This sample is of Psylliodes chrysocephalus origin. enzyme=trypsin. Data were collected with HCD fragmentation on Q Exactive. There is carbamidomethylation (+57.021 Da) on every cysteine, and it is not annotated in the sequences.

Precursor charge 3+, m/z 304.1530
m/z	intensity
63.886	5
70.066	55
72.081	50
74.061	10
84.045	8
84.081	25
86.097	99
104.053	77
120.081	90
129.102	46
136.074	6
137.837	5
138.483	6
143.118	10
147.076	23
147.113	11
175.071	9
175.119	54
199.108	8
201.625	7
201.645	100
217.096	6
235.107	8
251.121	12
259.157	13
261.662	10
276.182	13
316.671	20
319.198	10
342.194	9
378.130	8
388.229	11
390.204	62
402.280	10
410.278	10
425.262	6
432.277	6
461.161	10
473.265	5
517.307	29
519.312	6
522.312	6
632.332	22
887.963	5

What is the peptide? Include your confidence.
MFDDVKR [confident, 99%]

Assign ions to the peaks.
m/z 72.081: imm. V
m/z 84.081: imm. K-NH3
m/z 104.053: imm. M
m/z 120.081: imm. F
m/z 175.119: y1
m/z 201.645: y3++
m/z 251.121: a2
m/z 259.157: y4++
m/z 316.671: y5++
m/z 378.130: internal-FDD
m/z 390.204: y6++
m/z 402.280: y3
m/z 517.307: y4
m/z 632.332: y5

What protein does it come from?
Phytanoyl-CoA dioxygenase (PSYICH_LOCUS15246, A0A9P0DF52), residues 1 to 7.

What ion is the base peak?
What appears at m/z 201.645 is y3++, namely the last 3 residues (VKR), charge 2+.